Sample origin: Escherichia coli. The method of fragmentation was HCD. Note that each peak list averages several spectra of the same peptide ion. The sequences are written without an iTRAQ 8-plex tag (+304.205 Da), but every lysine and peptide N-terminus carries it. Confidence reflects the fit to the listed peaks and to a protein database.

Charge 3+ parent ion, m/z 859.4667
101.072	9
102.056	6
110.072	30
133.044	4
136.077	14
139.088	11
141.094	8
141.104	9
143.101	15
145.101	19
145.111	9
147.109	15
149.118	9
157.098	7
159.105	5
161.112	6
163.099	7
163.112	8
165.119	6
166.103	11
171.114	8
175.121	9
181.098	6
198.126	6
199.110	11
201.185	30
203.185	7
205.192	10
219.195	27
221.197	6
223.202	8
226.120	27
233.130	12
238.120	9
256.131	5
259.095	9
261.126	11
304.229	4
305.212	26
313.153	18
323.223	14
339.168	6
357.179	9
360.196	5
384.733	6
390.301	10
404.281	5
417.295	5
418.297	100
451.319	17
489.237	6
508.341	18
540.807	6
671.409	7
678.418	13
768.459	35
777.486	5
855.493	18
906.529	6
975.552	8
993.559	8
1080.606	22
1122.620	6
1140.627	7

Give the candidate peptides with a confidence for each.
{"IPYVESFPTGTPQSPYGK": 0.99}

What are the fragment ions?
418.30  b1
768.46  y4
305.21  whole tag
1080.61  y7
855.49  y5
508.34  y2
313.15  internal PQS
451.32  y1
136.08  imm(Y)
678.42  b3
390.30  a1
357.18  internal PTGT
238.12  internal PTG-H2O
101.07  imm(Q)
975.55  b6-H2O
993.56  b6
1140.63  b7
671.41  y3
1122.62  b7-H2O
384.73  y4^2+
102.06  imm(E)
540.81  y7^2+
906.53  b5
489.24  internal PYVE
360.20  internal PYV
256.13  internal PTG
777.49  b4

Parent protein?
UDP-glucose 4-epimerase (galE, P09147), residues 134 to 151.

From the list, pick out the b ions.
b1, b3, b4, b5, b6 and b7.

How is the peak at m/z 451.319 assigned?
The m/z 451.319 peak is y1, meaning the last residue (K), charge 1+.